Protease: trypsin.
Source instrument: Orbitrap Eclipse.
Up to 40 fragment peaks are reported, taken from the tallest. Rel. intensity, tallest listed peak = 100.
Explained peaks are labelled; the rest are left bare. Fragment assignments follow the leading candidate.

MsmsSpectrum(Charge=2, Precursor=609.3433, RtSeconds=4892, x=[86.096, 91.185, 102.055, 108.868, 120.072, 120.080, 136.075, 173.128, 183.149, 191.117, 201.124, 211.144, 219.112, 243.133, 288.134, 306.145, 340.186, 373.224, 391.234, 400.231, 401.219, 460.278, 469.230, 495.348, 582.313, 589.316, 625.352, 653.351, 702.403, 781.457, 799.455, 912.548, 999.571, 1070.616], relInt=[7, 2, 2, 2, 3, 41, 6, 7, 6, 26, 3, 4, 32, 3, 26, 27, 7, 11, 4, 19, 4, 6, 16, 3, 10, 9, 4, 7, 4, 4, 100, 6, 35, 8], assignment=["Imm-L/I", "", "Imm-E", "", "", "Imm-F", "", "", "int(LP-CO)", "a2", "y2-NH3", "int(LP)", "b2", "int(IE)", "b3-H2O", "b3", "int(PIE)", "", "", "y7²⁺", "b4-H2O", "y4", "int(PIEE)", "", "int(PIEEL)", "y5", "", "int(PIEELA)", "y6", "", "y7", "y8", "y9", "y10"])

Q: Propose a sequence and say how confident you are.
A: FASLPIEELAK - high

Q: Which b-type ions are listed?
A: b2 and b3.

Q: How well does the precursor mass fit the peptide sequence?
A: The computed m/z is 609.3424; the error is therefore +1.4 ppm.